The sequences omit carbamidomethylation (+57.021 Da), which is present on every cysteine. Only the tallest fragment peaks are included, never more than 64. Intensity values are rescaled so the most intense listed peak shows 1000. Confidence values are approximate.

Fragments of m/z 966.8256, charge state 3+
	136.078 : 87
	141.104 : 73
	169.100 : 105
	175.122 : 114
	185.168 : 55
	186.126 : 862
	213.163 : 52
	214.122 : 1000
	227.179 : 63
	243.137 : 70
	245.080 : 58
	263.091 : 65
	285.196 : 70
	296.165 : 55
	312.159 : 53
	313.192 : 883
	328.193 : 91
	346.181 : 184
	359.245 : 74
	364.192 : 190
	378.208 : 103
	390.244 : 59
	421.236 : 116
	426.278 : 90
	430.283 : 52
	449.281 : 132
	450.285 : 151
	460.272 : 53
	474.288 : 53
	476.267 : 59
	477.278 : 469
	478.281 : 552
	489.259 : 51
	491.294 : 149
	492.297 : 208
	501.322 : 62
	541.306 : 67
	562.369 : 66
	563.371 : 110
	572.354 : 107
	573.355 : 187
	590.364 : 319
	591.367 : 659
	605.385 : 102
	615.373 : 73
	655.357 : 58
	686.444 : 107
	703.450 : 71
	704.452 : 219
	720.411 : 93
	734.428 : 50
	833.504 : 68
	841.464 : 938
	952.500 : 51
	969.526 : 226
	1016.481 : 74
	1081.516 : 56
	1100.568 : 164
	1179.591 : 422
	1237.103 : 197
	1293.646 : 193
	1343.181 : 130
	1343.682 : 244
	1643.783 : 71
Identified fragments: y1 175.122; int VI-CO 185.168; a2 186.126; int VI 213.163; b2 214.122; int EL 243.137; int ED 245.080; a3 285.196; b3-NH3 296.165; int DPV 312.159; b3 313.192; int VID 328.193; y3 359.245; y7-NH3 2+ 364.192; y8 2+ 421.236; b4 426.278; y4 430.283; y5 501.322; b5 541.306; y6 615.373; y8 841.464; y9-NH3 952.500; y9 969.526; y19 2+ 1081.516; y10 1100.568; y21 2+ 1179.591; y22 2+ 1237.103; y23 2+ 1293.646; y24 2+ 1343.181; y24 2+ isotope 1343.682; y15 1643.783
ID: NVVIDPVMVCKGEDELMQPENAAAIR
Estimated probability: 0.99
Formula: C122H204N34O41S3 | Monoisotopic mass: 2897.4085 Da | Mass error: +16.0 ppm | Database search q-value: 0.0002 | Residues the ladder does not order: N1-V2, P6-V7, M8-K11, G12-L16, P19-E20, A24-I25

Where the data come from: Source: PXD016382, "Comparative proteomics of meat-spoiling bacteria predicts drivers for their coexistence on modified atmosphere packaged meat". Experimental condition: material: bacterial cells; medium: meat simulation medium; time: exponential growth phase. Enzyme: trypsin. Instrument = Q Exactive HF-X; fragmentation = HCD.